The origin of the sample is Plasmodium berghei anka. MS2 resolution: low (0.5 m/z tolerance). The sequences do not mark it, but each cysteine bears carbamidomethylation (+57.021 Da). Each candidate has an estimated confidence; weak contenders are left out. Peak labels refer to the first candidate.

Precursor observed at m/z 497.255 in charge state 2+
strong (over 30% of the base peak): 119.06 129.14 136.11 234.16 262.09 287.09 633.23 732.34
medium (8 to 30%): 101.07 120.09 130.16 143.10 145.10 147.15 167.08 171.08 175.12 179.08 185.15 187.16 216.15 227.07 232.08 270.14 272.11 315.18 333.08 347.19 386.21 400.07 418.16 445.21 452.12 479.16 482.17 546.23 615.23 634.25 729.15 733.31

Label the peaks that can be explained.
147.15 y1
234.16 y2
347.19 y3
418.16 y4
546.23 y5
633.23 y6
732.34 y7
262.09 b2
129.14 y1-H2O
216.15 y2-H2O
333.08 a3
634.25 y6 isotope
733.31 y7 isotope

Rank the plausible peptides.
1. TCVSQALSK (99%)

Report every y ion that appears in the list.
y1, y2, y3, y4, y5, y6 and y7.

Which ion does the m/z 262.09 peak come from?
At m/z 262.09: b2, corresponding to the first 2 residues (TC), charge 1+.

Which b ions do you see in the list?
b2.